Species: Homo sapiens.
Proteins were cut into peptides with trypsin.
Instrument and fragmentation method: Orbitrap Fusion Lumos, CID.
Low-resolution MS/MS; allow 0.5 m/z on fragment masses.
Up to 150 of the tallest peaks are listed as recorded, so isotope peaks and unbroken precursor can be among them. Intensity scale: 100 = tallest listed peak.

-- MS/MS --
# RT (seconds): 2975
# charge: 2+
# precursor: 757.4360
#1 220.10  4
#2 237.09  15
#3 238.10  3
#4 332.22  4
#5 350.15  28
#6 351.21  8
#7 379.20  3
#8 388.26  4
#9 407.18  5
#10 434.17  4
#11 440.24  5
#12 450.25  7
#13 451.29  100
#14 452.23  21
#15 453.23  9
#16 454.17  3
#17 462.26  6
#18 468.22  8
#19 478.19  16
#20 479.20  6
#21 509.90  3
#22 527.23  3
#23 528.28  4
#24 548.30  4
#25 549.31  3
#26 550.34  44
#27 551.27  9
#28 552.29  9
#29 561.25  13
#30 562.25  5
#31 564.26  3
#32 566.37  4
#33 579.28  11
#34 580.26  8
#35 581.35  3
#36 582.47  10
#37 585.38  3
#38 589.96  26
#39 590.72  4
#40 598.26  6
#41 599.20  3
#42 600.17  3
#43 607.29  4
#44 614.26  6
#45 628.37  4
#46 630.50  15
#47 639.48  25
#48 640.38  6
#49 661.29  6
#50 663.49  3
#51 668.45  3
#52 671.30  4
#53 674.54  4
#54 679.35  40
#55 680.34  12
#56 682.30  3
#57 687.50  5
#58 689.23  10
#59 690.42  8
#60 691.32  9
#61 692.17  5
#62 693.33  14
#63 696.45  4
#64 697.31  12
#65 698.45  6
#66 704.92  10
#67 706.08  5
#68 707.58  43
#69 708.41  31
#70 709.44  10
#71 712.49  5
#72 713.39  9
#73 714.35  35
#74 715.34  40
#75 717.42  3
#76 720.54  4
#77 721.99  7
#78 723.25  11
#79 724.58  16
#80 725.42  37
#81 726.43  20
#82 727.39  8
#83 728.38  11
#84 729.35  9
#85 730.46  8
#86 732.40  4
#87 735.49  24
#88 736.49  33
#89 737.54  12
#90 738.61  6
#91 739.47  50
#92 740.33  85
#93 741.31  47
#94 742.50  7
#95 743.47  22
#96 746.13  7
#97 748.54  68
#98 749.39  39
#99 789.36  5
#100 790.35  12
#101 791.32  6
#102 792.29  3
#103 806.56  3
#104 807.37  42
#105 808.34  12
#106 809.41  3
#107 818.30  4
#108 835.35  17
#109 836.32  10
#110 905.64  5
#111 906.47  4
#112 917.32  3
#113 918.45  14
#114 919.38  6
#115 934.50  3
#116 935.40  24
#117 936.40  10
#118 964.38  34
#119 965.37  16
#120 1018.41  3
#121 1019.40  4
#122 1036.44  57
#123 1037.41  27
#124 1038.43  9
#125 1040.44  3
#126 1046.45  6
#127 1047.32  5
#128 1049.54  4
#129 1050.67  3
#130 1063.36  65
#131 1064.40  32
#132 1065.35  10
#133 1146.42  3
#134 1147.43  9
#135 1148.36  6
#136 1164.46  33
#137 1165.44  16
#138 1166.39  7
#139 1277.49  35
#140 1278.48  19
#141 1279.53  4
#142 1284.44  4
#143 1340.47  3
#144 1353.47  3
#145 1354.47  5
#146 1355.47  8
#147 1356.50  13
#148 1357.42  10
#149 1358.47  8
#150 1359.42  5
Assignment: VHLQTQQEVK(+304.21)
Confidence: very high
PTMs: a TMTpro tag on K10 | Monoisotopic mass: 1512.8585 Da | Precursor error: -0.7 ppm | Explained intensity: 47% | Cleavages seen: 8 of 9
Ion assignments:
| m/z | ion |
|---|---|
| 451.29 | y1 |
| 550.34 | y2 |
| 679.35 | y3 |
| 807.37 | y4 |
| 935.40 | y5 |
| 1036.44 | y6 |
| 1164.46 | y7 |
| 1277.49 | y8 |
| 639.48 | y8²⁺ |
| 237.09 | b2 |
| 350.15 | b3 |
| 478.19 | b4 |
| 579.28 | b5 |
| 835.35 | b7 |
| 964.38 | b8 |
| 1063.36 | b9 |
| 434.17 | y1-NH3 |
| 661.29 | y3-H2O |
| 789.36 | y4-H2O |
| 790.35 | y4-NH3 |
| 918.45 | y5-NH3 |
| 1018.41 | y6-H2O |
| 332.22 | b3-H2O |
| 561.25 | b5-H2O |
| 689.23 | b6-H2O |
| 818.30 | b7-NH3 |
| 1046.45 | b9-NH3 |
| 450.25 | a4 |
| 748.54 | p-H2O²⁺ |
| 351.21 | b3 isotope |
| 452.23 | y1 isotope |
| 479.20 | b4 isotope |
| 551.27 | y2 isotope |
| 680.34 | y3 isotope |
| 791.32 | y4-NH3 isotope |
| 808.34 | y4 isotope |
| 836.32 | b7 isotope |
| 919.38 | y5-NH3 isotope |
| 936.40 | y5 isotope |
| 965.37 | b8 isotope |
| 1037.41 | y6 isotope |
| 1047.32 | b9-NH3 isotope |
| 1064.40 | b9 isotope |
| 1165.44 | y7 isotope |
| 1278.48 | y8 isotope |